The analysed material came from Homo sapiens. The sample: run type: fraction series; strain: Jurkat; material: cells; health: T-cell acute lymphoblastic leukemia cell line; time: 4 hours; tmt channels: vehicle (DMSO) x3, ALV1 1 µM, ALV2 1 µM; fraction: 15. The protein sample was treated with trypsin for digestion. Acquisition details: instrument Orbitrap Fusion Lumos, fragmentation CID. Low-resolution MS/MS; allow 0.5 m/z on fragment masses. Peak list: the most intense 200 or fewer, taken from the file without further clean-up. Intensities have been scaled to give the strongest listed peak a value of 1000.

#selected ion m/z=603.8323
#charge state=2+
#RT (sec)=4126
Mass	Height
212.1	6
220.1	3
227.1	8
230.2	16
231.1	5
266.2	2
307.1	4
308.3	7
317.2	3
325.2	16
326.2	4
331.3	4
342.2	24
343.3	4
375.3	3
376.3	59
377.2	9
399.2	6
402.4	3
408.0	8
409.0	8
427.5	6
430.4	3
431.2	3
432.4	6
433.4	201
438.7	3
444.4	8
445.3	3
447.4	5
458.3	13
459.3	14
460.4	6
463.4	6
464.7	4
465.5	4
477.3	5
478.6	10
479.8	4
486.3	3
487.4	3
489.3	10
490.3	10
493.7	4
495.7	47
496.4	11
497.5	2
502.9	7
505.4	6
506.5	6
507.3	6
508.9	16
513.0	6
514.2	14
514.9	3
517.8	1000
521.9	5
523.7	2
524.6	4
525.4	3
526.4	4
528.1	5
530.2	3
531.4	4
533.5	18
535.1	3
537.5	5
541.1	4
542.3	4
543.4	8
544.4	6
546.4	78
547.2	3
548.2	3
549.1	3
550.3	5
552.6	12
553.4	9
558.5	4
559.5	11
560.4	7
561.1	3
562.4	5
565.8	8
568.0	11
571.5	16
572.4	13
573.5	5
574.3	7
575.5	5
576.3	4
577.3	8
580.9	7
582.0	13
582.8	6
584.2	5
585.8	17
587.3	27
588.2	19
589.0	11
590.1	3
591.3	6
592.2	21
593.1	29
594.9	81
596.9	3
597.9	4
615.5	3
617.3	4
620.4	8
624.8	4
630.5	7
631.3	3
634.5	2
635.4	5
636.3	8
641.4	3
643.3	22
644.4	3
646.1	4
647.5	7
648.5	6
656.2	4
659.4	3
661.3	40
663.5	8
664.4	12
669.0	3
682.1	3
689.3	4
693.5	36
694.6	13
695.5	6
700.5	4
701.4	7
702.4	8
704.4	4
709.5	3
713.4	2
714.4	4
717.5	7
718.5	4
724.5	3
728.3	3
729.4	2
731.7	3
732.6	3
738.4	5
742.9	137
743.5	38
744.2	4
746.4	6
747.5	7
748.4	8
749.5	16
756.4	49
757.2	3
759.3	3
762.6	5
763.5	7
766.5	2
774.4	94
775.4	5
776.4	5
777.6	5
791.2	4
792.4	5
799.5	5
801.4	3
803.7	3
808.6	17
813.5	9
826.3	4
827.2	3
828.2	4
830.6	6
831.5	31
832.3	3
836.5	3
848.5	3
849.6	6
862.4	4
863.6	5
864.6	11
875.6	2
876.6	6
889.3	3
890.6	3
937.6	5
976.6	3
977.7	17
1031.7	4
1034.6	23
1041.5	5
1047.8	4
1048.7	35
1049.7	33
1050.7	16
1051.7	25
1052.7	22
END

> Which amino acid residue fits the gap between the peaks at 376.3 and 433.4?
The spacing of 57.1 matches glycine (G), whose residue mass is 57.0.

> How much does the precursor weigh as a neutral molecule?
That works out to 1205.650 Da: (m/z − 1.00728) × 2.

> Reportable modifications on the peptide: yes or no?
Yes, list a TMT 6/10/11-plex tag on K9.

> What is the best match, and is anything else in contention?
{"TAPEDFLGK[TMT6plex]": 0.99}

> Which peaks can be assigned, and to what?
y1 (376.3), y2 (433.4), y3 (546.4), y4 (693.5), y7 (1034.6), y7²⁺ (517.8), b6 (661.3), b7 (774.4), b8 (831.5), b6-H2O (643.3), b7-H2O (756.4), prec-H2O²⁺ (594.9), y1+i (377.2), y3+i (547.2), b6-H2O+i (644.4), y4+i (694.6), b7-H2O+i (757.2), b7+i (775.4), b8+i (832.3)

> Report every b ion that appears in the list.
b6, b7 and b8.

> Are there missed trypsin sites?
No missed sites.